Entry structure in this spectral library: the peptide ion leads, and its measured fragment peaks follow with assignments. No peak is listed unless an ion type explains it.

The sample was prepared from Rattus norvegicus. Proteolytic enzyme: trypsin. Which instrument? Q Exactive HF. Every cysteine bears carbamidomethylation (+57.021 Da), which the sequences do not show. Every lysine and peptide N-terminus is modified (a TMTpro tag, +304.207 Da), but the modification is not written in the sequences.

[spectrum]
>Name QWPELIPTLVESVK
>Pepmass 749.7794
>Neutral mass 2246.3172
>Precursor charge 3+
"Ion m/z","Rel. Int.","Ion"
"171.113","5","int PT-CO"
"181.097","19","int PT-H2O"
"199.108","13","int PT"
"227.103","9","int PE"
"229.118","3","int VE"
"294.181","19","int IPT-H2O"
"305.214","4","whole tag"
"312.192","16","int IPT"
"340.187","5","int PEL"
"411.260","8","int PTLV"
"433.273","21","b1"
"451.320","63","y1"
"540.303","5","int PTLVE"
"550.389","23","y2"
"591.357","5","a2"
"619.352","53","b2"
"637.421","41","y3"
"688.410","4","a3"
"716.405","7","b3"
"766.463","46","y4"
"817.453","5","a4"
"845.448","84","b4"
"865.531","27","y5"
"930.537","13","a5"
"958.532","100","b5"
"978.615","6","y6"
"1043.621","7","a6"
"1071.616","96","b6"
"1079.664","4","y7"
"1158.706","4","y8-H2O"
"1176.716","29","y8"
"1251.706","4","b8-H2O"
"1269.716","4","b8"
Estimated probability: 99%

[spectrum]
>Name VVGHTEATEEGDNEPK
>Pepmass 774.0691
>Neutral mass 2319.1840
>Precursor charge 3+
"Ion m/z","Rel. Int.","Ion"
"110.071","18","immonium H"
"305.214","9","whole tag"
"390.738","15","b5-H2O++"
"404.283","12","b1"
"451.320","16","y1"
"503.351","9","b2"
"548.373","100","y2"
"560.372","23","b3"
"659.405","12","y3-H2O"
"669.437","18","a4"
"677.414","6","y3"
"697.431","41","b4"
"791.459","12","y4"
"798.479","31","b5"
"899.526","9","a6"
"909.511","24","b6-H2O"
"927.522","48","b6"
"963.507","17","y6"
"980.549","12","b7-H2O"
"998.559","38","b7"
"1074.530","6","y7-H2O"
"1081.596","34","b8-H2O"
"1092.550","7","y7"
"1099.606","13","b8"
"1210.638","19","b9-H2O"
"1228.649","15","b9"
"1339.683","6","b10-H2O"
"1357.692","13","b10"
"1414.710","8","b11"
"1511.732","8","b12-H2O"
"1529.736","13","b12"
"1643.785","7","b13"
Estimated probability: 99%